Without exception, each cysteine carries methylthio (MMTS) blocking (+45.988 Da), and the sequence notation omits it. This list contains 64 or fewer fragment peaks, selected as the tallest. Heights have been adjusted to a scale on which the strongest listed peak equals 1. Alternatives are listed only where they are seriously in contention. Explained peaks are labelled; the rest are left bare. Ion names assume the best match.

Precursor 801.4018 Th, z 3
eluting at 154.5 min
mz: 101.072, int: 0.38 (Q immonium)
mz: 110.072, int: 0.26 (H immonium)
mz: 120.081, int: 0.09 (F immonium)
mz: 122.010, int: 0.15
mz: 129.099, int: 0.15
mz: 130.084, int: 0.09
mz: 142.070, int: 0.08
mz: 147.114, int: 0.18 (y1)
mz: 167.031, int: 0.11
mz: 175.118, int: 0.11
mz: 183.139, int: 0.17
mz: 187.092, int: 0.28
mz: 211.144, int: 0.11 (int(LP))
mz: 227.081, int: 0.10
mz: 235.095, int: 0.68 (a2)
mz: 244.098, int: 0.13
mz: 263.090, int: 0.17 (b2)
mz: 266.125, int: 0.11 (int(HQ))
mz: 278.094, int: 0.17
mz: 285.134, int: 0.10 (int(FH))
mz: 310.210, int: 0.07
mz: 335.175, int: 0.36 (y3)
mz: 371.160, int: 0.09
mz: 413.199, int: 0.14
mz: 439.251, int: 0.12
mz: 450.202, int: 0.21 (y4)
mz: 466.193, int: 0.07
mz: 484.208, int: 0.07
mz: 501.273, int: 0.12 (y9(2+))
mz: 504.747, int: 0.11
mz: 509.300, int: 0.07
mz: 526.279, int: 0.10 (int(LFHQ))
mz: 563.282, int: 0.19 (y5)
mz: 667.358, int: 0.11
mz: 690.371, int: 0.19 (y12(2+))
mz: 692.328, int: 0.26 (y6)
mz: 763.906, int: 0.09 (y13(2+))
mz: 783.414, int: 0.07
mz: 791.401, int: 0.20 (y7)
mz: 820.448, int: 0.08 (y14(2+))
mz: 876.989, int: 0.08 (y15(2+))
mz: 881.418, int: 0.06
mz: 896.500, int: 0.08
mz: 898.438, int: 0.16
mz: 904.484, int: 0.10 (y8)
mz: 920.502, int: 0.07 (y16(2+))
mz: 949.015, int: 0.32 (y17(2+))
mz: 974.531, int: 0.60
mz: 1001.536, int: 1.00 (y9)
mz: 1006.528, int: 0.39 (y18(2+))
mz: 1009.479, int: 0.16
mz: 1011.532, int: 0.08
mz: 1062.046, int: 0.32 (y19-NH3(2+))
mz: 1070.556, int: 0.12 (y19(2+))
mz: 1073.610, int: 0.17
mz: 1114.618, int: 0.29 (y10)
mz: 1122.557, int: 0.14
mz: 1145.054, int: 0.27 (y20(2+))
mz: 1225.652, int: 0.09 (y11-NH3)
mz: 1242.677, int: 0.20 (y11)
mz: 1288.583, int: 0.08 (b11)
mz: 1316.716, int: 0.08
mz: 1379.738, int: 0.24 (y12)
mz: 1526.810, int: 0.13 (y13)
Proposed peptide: LCQDGSLLFHQLPLVEIDGMK - near certain
Formula: C106H172N26O31S3; Precursor error: -0.3 ppm; Bonds covered: 19 of 20; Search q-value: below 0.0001; Measured neutral mass: 2401.184 Da

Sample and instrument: Sample: Gallus gallus. The sample: strain: specific-pathogen-free White Leghorn; material: spleen; time: 4 days post-infection. For digestion, trypsin was used. These spectra were measured on Q Exactive.